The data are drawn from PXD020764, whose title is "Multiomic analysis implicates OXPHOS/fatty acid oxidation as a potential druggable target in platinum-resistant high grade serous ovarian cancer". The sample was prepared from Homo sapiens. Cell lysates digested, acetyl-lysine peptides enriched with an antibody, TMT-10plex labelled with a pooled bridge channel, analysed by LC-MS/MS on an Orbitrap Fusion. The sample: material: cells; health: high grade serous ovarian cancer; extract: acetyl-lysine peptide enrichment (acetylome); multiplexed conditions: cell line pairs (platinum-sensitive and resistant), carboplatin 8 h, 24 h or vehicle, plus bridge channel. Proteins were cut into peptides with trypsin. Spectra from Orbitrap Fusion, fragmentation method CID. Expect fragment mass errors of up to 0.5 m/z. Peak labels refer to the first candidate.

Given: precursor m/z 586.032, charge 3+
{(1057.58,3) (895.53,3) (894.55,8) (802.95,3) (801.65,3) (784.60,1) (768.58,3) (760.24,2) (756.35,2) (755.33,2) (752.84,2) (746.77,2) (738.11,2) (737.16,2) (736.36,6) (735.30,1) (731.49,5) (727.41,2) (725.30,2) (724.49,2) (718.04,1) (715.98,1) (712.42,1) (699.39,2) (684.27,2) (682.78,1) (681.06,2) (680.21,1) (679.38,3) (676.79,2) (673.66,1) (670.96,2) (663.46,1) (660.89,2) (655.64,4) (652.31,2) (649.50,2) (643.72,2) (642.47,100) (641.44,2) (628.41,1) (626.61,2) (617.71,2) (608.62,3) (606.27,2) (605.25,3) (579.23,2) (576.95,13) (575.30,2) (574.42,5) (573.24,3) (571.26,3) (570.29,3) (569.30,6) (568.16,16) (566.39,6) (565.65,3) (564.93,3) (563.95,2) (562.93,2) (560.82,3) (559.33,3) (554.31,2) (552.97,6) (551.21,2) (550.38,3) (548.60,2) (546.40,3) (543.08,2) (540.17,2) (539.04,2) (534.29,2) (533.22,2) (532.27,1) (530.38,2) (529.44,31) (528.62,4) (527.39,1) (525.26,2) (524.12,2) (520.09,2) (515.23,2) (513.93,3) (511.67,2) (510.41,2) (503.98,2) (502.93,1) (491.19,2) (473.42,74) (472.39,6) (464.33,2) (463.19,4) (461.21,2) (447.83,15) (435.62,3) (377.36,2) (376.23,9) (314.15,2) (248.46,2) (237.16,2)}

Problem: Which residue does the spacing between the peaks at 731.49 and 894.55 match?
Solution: The two peaks differ by 163.06; this matches tyrosine (Y), residue mass 163.06.

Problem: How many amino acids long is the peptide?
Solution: Its length is 11 residues.

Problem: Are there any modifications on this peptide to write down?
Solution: Yes, the peptide carries a TMT 6/10/11-plex tag on the N-terminus and a TMT 6/10/11-plex tag on K11.

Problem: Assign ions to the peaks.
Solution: y1 (376.23) | y1 M+1 (377.36) | b6²⁺ (447.83) | y2 (473.42) | b7²⁺ (529.44) | b8-H2O²⁺ (576.95) | b9²⁺ (642.47) | b5 (731.49) | b6 (894.55) | b6 M+1 (895.53) | b7 (1057.58)

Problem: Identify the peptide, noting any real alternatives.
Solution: (tmt)-AFIAVYYLLPK(tmt), probability 0.98

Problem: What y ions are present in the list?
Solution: y1 and y2.

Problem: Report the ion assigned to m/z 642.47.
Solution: m/z 642.47 is due to b9²⁺, that is, the first 9 residues (AFIAVYYLL), charge 2+.

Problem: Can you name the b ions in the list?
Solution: b5, b6, b7 and b9.